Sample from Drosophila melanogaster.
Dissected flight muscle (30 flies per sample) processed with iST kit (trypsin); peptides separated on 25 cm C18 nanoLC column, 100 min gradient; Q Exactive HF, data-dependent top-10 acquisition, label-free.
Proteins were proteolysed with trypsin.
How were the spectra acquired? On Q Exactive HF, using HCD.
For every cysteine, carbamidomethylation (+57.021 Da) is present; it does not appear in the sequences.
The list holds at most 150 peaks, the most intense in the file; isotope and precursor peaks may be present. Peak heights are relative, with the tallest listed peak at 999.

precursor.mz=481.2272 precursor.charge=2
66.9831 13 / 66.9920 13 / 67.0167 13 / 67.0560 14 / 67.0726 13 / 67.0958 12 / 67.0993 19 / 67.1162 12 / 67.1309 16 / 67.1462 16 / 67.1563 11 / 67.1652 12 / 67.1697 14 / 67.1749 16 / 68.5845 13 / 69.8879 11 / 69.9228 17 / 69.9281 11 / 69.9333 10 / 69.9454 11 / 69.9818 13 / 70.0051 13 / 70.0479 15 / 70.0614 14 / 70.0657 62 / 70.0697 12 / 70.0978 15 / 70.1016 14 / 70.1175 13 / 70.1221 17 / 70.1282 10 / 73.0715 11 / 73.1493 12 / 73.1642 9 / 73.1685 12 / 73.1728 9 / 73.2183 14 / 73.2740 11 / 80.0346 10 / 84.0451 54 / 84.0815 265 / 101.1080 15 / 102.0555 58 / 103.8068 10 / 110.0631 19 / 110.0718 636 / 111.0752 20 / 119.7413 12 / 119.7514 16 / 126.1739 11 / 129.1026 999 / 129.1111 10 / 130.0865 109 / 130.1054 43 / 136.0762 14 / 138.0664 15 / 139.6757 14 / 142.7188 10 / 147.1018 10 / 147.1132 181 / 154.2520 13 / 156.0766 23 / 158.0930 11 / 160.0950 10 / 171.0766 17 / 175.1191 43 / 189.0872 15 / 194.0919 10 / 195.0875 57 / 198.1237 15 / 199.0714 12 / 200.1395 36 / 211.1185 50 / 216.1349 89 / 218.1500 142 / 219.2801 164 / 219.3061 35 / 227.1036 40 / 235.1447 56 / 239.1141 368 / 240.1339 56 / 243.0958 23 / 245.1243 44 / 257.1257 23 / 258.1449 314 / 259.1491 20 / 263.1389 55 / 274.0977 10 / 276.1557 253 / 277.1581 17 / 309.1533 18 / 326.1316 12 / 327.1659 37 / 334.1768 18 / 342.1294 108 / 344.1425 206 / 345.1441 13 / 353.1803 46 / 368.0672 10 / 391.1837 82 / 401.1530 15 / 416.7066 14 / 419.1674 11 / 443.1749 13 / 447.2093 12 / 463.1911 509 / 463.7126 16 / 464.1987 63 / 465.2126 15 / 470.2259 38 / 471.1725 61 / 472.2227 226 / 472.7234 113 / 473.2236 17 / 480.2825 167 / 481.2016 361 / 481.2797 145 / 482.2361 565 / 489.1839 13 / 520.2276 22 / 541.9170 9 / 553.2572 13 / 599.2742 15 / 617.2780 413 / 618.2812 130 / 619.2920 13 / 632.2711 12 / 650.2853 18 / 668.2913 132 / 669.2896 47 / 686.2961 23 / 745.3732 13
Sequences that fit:
  ESKPEDEK (99%)
Mods: none | Calculated monoisotopic mass: 960.4400 Da | Bond coverage: 7 of 7 | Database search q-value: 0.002 | Species: Drosophila melanogaster | Neutral mass: 960.440 Da
Fragment annotation: [(147.1132, "y1"), (276.1557, "y2"), (391.1837, "y3"), (520.2276, "y4"), (617.2780, "y5"), (745.3732, "y6"), (416.7066, "y7 2+"), (686.2961, "b6"), (129.1026, "y1-H2O"), (130.0865, "y1-NH3"), (258.1449, "y2-H2O"), (599.2742, "y5-H2O"), (199.0714, "b2-H2O"), (327.1659, "b3-H2O"), (553.2572, "b5-H2O"), (668.2913, "b6-H2O"), (102.0555, "a1"), (189.0872, "a2"), (472.2227, "precursor-H2O 2+"), (342.1294, "PED internal"), (470.2259, "KPED internal"), (471.1725, "PEDE internal"), (70.0657, "imm P"), (84.0451, "imm E-H2O"), (84.0815, "imm K-NH3"), (101.1080, "imm K"), (130.1054, "y1-H2O iso1"), (259.1491, "y2-H2O iso1"), (277.1581, "y2 iso1"), (472.7234, "precursor-H2O 2+ iso1"), (473.2236, "precursor-H2O 2+ iso2"), (618.2812, "y5 iso1"), (669.2896, "b6-H2O iso1")]